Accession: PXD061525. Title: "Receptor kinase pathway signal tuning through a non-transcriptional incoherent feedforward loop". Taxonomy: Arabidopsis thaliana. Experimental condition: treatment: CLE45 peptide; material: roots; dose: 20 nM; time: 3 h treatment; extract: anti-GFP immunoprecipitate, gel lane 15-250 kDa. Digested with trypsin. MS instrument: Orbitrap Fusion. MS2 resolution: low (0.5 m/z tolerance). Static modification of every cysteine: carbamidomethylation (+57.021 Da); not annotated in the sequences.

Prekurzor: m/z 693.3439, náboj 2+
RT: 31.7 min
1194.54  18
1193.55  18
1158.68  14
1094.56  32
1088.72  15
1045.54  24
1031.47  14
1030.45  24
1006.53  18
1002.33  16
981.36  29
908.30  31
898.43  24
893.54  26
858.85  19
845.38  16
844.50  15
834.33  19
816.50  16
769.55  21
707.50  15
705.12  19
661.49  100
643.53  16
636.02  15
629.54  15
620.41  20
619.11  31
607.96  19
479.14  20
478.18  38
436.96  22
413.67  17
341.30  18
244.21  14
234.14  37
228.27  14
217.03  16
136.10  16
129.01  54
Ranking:
  KVLM[+15.9949]EM[+15.9949]GSPFSK, 99%
Modifications: oxidation on M4 and oxidation on M6
Calculated monoisotopic mass: 1384.6731 Da
Intensity explained: 33%
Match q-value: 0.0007
Source protein: Glutamate--glyoxylate aminotransferase 1 (GGAT1, Q9LR30)
Location: 268-279
Organism: Arabidopsis thaliana
Precursor neutral mass: 1384.673 Da
Stretches of unproven order: M6-S8, P9-F10, S11-K12
Assignments:
| m/z | ion |
|---|---|
| 129.01 | y1-18 |
| 478.18 | y4 |
| 234.14 | y2 |
| 908.30 | b8 |
| 898.43 | y8 |
| 1045.54 | y9 |
| 769.55 | y7 |
| 620.41 | b11^2 or y11-18^2 |
| 341.30 | b3 |
| 629.54 | y11^2 |
| 228.27 | b2 |
| 1158.68 | y10 |